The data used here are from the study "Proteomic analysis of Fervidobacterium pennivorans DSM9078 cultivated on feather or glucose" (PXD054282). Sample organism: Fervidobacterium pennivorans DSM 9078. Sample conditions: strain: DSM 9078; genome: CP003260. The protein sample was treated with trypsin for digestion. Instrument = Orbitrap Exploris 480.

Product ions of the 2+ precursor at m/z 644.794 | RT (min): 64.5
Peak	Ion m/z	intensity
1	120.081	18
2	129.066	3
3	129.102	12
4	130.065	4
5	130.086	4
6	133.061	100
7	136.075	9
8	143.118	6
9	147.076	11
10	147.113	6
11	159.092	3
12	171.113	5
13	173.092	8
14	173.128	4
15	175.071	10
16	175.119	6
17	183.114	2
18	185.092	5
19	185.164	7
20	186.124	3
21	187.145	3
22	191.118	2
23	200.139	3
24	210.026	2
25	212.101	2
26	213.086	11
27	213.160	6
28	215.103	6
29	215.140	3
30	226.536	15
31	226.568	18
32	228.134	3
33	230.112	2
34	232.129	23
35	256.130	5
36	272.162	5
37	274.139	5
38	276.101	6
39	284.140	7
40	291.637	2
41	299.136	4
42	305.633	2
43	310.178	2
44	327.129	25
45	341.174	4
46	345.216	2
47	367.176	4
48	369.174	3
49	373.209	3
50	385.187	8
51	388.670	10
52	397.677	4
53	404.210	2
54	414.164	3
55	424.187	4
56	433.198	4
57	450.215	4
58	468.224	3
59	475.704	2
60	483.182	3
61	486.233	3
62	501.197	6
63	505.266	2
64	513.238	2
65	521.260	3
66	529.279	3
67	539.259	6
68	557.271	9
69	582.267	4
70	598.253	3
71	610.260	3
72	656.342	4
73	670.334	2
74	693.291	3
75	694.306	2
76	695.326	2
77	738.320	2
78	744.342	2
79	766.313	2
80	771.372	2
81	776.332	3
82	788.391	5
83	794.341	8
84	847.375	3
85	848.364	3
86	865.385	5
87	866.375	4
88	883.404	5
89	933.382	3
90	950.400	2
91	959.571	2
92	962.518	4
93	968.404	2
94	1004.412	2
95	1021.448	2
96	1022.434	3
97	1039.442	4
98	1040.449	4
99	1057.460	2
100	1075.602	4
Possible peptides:
  SSPDNPWTTAVN: 0.99
PTMs: none; Elemental formula: C55H81N15O21; Monoisotopic mass: 1287.5731 Da; Bonds covered: 7 of 11; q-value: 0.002; Cleavage: one end was not made by the enzyme
Fragment annotation: 133.061 (y1) | 327.129 (internal PDN) | 232.129 (y2) | 147.076 (a2) | 175.071 (b2) | 557.271 (internal PWTTA) | 385.187 (internal PWT) | 501.197 (b5) | 215.103 (y2-NH3) | 788.391 (y7) | 274.139 (internal TTA) | 256.130 (internal TTA-H2O) | 272.162 (internal TAV) | 367.176 (internal PWT-H2O) | 1040.449 (b10-NH3) | 656.342 (internal PWTTAV) | 1039.442 (b10-H2O) | 159.092 (imm(W)) | 373.209 (internal TTAV) | 610.260 (internal PDNPW) | 598.253 (b6) | 414.164 (internal SPDN) | 483.182 (b5-H2O) | 486.233 (internal PWTT) | 968.404 (b9-H2O) | 404.210 (y4) | 771.372 (y7-NH3) | 505.266 (y5) | 766.313 (b7-H2O) | 1057.460 (b10)